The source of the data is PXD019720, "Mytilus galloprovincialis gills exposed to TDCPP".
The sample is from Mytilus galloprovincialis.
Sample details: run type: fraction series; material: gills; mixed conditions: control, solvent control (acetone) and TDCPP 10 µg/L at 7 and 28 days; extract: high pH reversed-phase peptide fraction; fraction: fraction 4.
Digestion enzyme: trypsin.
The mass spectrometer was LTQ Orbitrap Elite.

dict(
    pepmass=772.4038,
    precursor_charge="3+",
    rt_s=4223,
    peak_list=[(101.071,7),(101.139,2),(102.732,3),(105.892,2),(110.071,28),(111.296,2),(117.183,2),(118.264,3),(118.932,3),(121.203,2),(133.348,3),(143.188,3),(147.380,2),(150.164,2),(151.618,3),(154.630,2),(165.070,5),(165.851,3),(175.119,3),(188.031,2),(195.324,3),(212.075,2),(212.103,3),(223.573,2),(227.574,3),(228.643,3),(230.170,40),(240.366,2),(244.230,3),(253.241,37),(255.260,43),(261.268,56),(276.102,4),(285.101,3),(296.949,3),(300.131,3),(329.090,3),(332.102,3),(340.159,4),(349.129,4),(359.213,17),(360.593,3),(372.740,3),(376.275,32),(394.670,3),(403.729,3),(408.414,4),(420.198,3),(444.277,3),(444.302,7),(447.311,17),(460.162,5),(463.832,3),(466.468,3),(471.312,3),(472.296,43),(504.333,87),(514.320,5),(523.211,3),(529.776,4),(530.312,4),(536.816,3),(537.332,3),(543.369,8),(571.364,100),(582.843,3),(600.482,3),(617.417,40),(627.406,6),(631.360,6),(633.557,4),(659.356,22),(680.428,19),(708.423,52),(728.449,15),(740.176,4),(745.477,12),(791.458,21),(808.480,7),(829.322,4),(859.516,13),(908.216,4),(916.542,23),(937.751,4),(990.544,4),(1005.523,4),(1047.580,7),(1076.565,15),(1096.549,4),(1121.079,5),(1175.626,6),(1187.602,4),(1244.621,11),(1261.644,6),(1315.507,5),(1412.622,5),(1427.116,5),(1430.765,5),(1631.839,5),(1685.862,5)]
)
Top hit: (+229.16)-EIVHM(+15.99)QAGQC(+57.02)GNQIGAK(+229.16), 99%
PTMs: a TMT 6/10/11-plex tag on the N-terminus, oxidation on M5, carbamidomethylation on C10 and a TMT 6/10/11-plex tag on K17 | Calculated monoisotopic mass: 2314.1928 Da | Precursor mass error: -1.4 ppm | Bonds covered: 13 of 16 | Neutral mass: 2314.190 Da
Peaks accounted for:
ion	m/z
y1+ +K(+229.16)	376.275
y2+ +A	447.311
y3+ +G	504.333
y4+ +I	617.417
y5+ +Q	745.477
y6+ +N	859.516
y7+ +G	916.542
y8+ +C(+57.02)	1076.565
y10+ +GQ	1261.644
b1+ +(+229.16)-E	359.213
b2+ +I	472.296
b3+ +V	571.364
b4+ +H	708.423
y5-NH3+	728.449
y9-NH3+	1187.602
y10-NH3+	1244.621
b5-CH4SO+	791.458
b8-CH4SO+	1047.580
a2+	444.302
a3+	543.369
a4+	680.428
internal M(+15.99)Q	276.102
internal HM(+15.99)	285.101
internal GNQ	300.131
internal C(+57.02)GN	332.102
internal QC(+57.02)GN	460.162
imm. Q	101.071
imm. H	110.071
intact tag	230.170